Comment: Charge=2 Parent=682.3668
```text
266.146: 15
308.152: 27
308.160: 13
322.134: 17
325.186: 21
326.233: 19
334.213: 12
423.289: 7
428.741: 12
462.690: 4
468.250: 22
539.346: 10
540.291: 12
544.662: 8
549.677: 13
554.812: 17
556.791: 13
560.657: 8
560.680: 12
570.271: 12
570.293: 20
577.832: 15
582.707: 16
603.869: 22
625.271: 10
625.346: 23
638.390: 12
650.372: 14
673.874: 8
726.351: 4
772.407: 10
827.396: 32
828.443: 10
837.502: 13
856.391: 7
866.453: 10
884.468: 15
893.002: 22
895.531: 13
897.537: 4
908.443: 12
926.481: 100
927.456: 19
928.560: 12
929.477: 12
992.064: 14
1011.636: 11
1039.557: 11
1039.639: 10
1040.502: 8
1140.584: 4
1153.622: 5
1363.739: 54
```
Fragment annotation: 540.29 = y4; 726.35 = y6 +AD; 827.40 = y7 +T; 926.48 = y8 +V; 1039.56 = y9 +I; 625.35 = y11++ +PL; 325.19 = b3 +NPL; 638.39 = b6 +IVT; 908.44 = y8-H2O; 308.16 = b3-NH3; 1363.74 = prec
Ranked matches:
1) NPLIVTADDHLR - 0.99
Elemental formula: C59H98N18O19
Theoretical neutral mass: 1362.7256 Da
Error: -4.8 ppm
Intensity explained: 36%
Bond coverage: 6 of 11
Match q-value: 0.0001
Organism: Caulobacter vibrioides
Observed mass: 1362.719 Da

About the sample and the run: The origin of the sample is Caulobacter vibrioides NA1000. Sample details: strain: NA1000; medium: PYE. For digestion, trypsin was used. Data were collected on timsTOF Pro.